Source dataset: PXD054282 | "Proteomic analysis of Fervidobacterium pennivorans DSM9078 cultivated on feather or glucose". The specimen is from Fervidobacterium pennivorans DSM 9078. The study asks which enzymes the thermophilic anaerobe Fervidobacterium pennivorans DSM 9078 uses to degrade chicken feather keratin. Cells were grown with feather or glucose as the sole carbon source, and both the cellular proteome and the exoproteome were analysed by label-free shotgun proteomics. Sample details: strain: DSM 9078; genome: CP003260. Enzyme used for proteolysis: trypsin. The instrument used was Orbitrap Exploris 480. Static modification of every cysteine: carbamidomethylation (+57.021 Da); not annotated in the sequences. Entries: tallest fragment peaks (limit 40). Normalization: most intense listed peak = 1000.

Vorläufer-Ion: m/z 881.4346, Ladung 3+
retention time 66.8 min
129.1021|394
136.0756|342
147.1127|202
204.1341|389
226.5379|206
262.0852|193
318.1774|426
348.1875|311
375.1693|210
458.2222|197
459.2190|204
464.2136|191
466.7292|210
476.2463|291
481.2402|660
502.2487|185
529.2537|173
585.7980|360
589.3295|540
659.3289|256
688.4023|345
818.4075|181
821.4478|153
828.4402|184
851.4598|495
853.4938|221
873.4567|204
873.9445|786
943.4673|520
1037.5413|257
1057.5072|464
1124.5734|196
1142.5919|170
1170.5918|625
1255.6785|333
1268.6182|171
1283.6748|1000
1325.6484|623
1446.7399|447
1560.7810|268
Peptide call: M[Oxidation]NLKESVNASNLGGSSWYVLQNSK, probability 0.99
Theoretical neutral mass: 2641.2806 Da; Precursor error: +0.5 ppm; Matched intensity: 41%; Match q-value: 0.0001; From protein: ABC-type sugar transport system, periplasmic component (Ferpe_1216, H9UCR1); Protein positions: 285-308; Measured neutral mass: 2641.282 Da; Residues the ladder does not order: M1-N2, K4-V7, S10-L12, G14-S15, N22-S23
What each peak is:
129.1021|394 [y_1-H2O]
136.0756|342 [imm Y]
147.1127|202 [y_1]
204.1341|389 [?]
226.5379|206 [?]
262.0852|193 [b_2]
318.1774|426 [?]
348.1875|311 [y_3]
375.1693|210 [b_3]
458.2222|197 [?]
459.2190|204 [y_4-NH3]
464.2136|191 [?]
466.7292|210 [b_8 2+]
476.2463|291 [y_4]
481.2402|660 [?]
502.2487|185 [b_9 2+]
529.2537|173 [?]
585.7980|360 [?]
589.3295|540 [y_5]
659.3289|256 [b_12 2+]
688.4023|345 [y_6]
818.4075|181 [b_7]
821.4478|153 [?]
828.4402|184 [?]
851.4598|495 [y_7]
853.4938|221 [?]
873.4567|204 [?]
873.9445|786 [?]
943.4673|520 [?]
1037.5413|257 [y_8]
1057.5072|464 [?]
1124.5734|196 [y_9]
1142.5919|170 [?]
1170.5918|625 [?]
1255.6785|333 [?]
1268.6182|171 [y_11]
1283.6748|1000 [?]
1325.6484|623 [y_12]
1446.7399|447 [?]
1560.7810|268 [?]